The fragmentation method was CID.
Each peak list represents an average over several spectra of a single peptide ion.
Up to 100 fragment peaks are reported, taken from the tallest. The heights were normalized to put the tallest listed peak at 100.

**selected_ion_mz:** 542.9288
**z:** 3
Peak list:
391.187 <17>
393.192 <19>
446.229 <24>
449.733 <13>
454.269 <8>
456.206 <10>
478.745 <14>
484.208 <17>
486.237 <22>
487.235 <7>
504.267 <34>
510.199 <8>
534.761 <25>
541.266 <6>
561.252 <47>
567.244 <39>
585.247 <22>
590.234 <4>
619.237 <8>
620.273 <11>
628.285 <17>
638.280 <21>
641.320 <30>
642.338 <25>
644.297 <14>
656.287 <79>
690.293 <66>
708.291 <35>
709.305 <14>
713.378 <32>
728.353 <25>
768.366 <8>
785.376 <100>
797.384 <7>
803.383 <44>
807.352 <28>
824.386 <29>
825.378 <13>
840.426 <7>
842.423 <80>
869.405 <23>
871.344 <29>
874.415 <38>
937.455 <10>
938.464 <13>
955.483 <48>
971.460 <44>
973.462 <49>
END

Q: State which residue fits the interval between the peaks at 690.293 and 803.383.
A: The residue matching the gap of 113.090 is leucine or isoleucine (L/I), residue mass 113.084.

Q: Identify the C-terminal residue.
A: Arginine (R)

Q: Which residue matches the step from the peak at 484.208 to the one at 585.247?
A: Difference 101.039, in line with threonine (T) (residue mass 101.048).

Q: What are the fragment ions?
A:
393.19: y7-H2O(2+)
446.23: y4
456.21: a5
484.21: b5
486.24: y9(2+)
561.25: y5
567.24: b6-H2O
585.25: b6
628.29: a7
638.28: b7-H2O
656.29: b7
690.29: y6
785.38: y7-H2O
803.38: y7
824.39: b9
825.38: b9 M+1
874.42: y8
937.46: b10
971.46: y9

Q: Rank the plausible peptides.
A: HSSTATAPALEDSSPR, probability 99%

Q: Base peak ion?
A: Ion: y7-H2O. m/z: 785.376. Corresponds to the last 7 residues (LEDSSPR), charge 1+ after loss of water.

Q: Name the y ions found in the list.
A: y4, y5, y6, y7, y8 and y9.

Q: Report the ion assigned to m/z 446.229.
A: The peak at m/z 446.229 comes from y4, that is, the last 4 residues (SSPR), charge 1+.

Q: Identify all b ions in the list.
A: b5, b6, b7, b9 and b10.